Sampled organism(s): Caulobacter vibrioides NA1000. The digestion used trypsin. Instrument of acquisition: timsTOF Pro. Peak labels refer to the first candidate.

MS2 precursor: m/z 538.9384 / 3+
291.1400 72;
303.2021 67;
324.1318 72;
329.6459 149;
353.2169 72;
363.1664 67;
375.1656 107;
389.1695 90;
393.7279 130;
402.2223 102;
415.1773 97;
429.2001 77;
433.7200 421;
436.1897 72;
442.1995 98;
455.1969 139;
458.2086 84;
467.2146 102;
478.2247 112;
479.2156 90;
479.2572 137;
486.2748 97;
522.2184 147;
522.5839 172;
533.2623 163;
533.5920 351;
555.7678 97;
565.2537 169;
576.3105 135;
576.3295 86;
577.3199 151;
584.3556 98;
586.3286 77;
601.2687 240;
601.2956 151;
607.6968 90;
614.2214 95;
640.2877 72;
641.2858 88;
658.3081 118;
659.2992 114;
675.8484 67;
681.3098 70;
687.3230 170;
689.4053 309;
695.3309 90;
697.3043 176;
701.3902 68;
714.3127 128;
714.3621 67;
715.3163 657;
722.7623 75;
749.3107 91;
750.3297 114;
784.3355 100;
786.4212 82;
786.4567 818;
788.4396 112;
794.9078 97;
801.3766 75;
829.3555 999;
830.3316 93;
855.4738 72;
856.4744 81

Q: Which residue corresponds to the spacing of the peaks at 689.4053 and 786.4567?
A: Between the peaks lies a gap of 97.0514, matching proline (P), for which the residue mass is 97.0528.

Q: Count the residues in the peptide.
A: Number of residues: 17.

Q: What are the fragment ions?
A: b9 at 829.3555, y8 at 786.4567, b8 at 715.3163, y7 at 689.4053, b6 at 601.2687, b8-H2O at 697.3043, p-NH3³⁺ at 533.2623, b7²⁺ at 329.6459, b10-NH3²⁺ at 455.1969, y10²⁺ at 479.2572, y6 at 576.3105, y8²⁺ at 393.7279, b9²⁺ at 415.1773, b12²⁺ at 555.7678, y15-NH3²⁺ at 695.3309, b5-H2O at 436.1897, b7-H2O at 640.2877, y3 at 303.2021, TFGG internal at 363.1664

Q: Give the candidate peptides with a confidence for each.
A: AHGSTFGGNPLAMAVGK 99%

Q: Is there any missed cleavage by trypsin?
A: No missed sites.

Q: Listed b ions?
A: b6, b7, b8, b9 and b12.